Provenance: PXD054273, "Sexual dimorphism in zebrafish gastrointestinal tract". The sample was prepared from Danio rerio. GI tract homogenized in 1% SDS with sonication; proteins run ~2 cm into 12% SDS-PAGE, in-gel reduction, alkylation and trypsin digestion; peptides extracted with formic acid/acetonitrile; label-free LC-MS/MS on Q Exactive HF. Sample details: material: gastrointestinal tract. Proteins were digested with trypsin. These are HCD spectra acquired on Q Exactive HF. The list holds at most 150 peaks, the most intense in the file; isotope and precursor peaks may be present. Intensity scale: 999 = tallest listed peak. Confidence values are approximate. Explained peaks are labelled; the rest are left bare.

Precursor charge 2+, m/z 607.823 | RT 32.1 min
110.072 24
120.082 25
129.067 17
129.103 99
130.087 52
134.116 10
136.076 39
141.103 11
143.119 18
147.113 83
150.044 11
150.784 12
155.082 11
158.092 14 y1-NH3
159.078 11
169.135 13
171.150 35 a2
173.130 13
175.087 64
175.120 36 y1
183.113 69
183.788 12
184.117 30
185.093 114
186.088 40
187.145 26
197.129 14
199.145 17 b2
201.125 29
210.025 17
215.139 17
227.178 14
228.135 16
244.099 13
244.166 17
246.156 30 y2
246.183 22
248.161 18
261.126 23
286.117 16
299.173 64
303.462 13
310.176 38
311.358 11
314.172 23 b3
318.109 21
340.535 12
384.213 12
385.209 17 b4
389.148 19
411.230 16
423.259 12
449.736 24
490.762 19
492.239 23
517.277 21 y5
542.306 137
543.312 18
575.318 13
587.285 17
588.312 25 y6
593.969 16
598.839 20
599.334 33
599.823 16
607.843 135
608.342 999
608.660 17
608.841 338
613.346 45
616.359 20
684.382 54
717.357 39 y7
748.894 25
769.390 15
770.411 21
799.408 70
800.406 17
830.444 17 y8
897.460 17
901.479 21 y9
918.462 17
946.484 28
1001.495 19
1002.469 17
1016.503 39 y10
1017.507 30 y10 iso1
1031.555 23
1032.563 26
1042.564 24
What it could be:
#1 VVDAIEAGVDAR - 90%
Modified residues: none
Molecular formula: C51H87N15O19
Share of listed intensity explained: 9%
Protein match: Potassium channel subfamily K member 4 (kcnk4a, A0AB32T5S6)
Position in protein: 65-76
Organism: Danio rerio
Neutral mass: 1213.631 Da